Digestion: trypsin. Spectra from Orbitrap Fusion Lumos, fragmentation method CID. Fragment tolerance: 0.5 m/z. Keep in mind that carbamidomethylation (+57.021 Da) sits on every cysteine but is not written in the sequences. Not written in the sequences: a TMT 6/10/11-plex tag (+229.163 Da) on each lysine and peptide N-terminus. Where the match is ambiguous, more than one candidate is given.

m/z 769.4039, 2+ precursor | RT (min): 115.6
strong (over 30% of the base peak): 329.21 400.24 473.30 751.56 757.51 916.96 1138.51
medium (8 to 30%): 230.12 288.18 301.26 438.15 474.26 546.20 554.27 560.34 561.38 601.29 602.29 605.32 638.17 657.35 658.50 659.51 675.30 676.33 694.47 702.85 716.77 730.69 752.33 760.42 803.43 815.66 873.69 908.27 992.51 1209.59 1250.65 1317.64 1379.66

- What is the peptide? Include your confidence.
  VAPGPDPEEEIR
Probability: 95%

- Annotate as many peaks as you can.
  400.24 b2
1138.51 y10
329.21 b1
546.20 y4
1209.59 y11
675.30 y5
1250.65 b10
288.18 y2
301.26 a1
760.42 precursor-H2O^2
554.27 b4
657.35 y5-H2O
992.51 b8
605.32 y11^2

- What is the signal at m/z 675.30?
  m/z 675.30 is identified as y5, representing the last 5 residues (EEEIR), charge 1+.

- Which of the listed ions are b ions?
  b1, b2, b4, b8 and b10.

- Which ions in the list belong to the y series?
  y2, y4, y5, y10 and y11.

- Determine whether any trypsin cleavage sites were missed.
  The peptide contains none.